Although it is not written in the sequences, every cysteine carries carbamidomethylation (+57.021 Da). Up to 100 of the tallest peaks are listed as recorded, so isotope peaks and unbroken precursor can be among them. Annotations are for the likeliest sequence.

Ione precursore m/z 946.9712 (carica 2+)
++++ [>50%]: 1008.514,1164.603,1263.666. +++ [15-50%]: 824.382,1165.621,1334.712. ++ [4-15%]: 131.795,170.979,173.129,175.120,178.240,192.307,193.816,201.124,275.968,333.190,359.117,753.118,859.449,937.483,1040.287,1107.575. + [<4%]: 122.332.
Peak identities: y(1) +R (175.120), y(3) +SA (333.190), y(7) (824.382), y(8) +L (937.483), y(9) +A (1008.514), y(10) +V (1107.575), y(11) +G (1164.603), y(12) +V (1263.666), y(13) +A (1334.712), b(2) +SL (201.124), a(2) (173.129)
Sequence: SLNDEAVGVALTQFDSAR
Estimated probability: 99%
Could also be: nothing close
Formula: C80H129N23O30
Theoretical neutral mass: 1891.9276 Da
Mass error: +0.1 ppm
Explained intensity: 76%
Cleavages seen: 10 of 17
Protein: Atlastin-like isoform X1 (LOC113501762, A0A7E5WDP5)
Residues: 457-474
Precursor neutral mass: 1891.928 Da

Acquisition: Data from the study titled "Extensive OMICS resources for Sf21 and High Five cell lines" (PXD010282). Species listed for the study: Spodoptera frugiperda and Trichoplusia ni. Recorded for this sample: strain: High Five; material: cells; extract: tryptic peptides, high pH reversed-phase prefractionated; method: MaxQuant Andromeda peak list, HCD FTMS. Proteins were proteolysed with trypsin. The peak lists were processed by MaxQuant, which moves fragments of known charge to their 1+ m/z.